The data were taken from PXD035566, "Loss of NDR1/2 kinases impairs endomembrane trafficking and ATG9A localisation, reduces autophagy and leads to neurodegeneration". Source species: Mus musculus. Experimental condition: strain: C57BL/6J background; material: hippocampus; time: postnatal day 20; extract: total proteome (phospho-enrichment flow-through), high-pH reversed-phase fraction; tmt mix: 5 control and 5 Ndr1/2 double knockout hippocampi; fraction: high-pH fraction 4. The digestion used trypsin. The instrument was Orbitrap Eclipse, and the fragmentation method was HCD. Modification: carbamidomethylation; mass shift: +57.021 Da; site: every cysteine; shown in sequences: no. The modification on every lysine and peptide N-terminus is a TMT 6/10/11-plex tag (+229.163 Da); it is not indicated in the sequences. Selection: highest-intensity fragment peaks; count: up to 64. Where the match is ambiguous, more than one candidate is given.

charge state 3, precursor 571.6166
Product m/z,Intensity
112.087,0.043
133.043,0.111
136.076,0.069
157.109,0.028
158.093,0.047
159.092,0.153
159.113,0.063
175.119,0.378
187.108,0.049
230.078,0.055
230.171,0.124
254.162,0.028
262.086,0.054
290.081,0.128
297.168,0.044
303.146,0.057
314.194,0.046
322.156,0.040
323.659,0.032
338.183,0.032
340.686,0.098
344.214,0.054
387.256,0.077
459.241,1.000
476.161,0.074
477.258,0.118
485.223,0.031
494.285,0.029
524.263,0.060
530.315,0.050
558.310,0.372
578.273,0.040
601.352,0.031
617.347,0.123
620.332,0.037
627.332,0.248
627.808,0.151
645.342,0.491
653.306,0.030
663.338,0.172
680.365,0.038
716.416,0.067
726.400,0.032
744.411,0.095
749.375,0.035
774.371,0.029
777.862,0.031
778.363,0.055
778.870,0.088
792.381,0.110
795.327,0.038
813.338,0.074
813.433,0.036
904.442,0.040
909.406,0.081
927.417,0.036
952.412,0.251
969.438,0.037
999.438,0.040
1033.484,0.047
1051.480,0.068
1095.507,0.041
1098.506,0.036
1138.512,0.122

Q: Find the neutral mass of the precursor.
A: 1711.828 Da, i.e. (m/z − 1.00728) × 3.

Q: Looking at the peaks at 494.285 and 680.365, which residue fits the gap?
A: Between the peaks lies a gap of 186.080, matching tryptophan (W), for which the residue mass is 186.079.

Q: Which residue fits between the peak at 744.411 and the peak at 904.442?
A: The residue mass of cysteine (C) with carbamidomethylation is 160.031, which matches the gap of 160.031.

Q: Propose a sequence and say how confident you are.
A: GGDVSVCEWYRR, firm, 99%

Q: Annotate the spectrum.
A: 175.119 = y1+; 494.285 = y3+; 680.365 = y4+; 340.686 = y4++; 969.438 = y6+; 485.223 = y6++; 578.273 = y8++; 627.808 = y9++; 344.214 = b2+; 459.241 = b3+; 558.310 = b4+; 645.342 = b5+; 744.411 = b6+; 904.442 = b7+; 1033.484 = b8+; 157.109 = y1-H2O+; 158.093 = y1-NH3+; 314.194 = y2-NH3+; 477.258 = y3-NH3+; 663.338 = y4-NH3+; 792.381 = y5-NH3+; 952.412 = y6-NH3+; 1051.480 = y7-NH3+; 1138.512 = y8-NH3+; 627.332 = b5-H2O+; 726.400 = b6-H2O+; 530.315 = a4+; 617.347 = a5+; 716.416 = a6+; 159.113 = int(VS-CO); 187.108 = int(VS); 262.086 = int(CE-CO); 290.081 = int(CE); 476.161 = int(CEW); 112.087 = imm. R-NH3; 133.043 = imm. C(cam); 136.076 = imm. Y; 159.092 = imm. W; 230.171 = tag ion